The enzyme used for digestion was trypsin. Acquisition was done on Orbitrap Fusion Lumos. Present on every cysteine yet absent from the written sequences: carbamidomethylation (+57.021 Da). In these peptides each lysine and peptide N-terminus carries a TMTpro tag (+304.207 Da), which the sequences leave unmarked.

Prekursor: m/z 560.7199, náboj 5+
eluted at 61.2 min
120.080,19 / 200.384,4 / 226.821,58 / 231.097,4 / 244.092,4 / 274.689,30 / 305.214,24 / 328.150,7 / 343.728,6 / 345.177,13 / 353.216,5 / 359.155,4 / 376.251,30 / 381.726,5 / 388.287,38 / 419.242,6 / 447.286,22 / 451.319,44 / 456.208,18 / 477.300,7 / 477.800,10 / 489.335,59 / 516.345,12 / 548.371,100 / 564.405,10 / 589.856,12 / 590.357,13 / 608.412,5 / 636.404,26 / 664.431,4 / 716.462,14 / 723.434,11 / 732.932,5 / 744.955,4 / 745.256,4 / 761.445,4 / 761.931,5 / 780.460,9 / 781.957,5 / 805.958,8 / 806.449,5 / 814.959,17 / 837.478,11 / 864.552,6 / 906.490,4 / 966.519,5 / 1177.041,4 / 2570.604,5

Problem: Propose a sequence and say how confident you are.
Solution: ALFSGGEETKPTEQPAPK (0.99)

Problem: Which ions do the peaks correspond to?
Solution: 548.371 -> y2, 489.335 -> b2, 451.319 -> y1, 376.251 -> b1, 274.689 -> y2++, 636.404 -> b3, 305.214 -> whole tag, 120.080 -> F immonium, 456.208 -> int PTEQ, 814.959 -> b10++, 716.462 -> y4, 723.434 -> b4, 837.478 -> b6, 780.460 -> b5, 805.958 -> b10-H2O++, 328.150 -> int PTE, 806.449 -> b10-NH3++, 608.412 -> a3, 966.519 -> b7, 359.155 -> int TEQ, 231.097 -> int ET, 244.092 -> int GGE

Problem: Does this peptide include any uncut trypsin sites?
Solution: Missed cleavages: none.